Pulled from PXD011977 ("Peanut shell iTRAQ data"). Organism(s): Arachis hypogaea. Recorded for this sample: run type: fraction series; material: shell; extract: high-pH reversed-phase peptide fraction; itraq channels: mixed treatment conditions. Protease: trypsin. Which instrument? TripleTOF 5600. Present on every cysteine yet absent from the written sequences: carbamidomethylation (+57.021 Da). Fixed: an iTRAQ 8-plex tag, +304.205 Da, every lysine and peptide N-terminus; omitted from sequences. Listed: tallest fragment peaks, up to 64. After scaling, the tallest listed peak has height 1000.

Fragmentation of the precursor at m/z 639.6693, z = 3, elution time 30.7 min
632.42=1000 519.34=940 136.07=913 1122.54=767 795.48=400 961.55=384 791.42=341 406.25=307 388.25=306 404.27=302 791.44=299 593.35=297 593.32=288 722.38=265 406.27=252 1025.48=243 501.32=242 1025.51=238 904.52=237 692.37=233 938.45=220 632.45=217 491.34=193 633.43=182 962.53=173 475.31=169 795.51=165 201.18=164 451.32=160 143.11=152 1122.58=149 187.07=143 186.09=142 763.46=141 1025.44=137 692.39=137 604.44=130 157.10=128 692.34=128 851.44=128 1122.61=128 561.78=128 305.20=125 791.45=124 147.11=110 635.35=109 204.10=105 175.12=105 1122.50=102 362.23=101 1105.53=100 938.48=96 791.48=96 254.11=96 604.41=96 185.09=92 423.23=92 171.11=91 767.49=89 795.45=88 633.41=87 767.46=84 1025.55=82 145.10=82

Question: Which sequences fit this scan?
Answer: TLLYPSSEEGLTFR
ID confidence: 0.99

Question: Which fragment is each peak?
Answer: Imm-Y (136.07), internal GL (171.11), y1 (175.12), internal PS (185.09), internal EG (187.07), b1 (406.25), y3 (423.23), a2 (491.34), b2-H2O (501.32), b2 (519.34), y10^2 (561.78), y5 (593.35), a3 (604.44), b3 (632.42), y6 (722.38), a4 (767.49), b4 (795.51), y7 (851.44), y8 (938.45), b6-H2O (961.55), y9 (1025.48), y10-NH3 (1105.53), y10 (1122.54)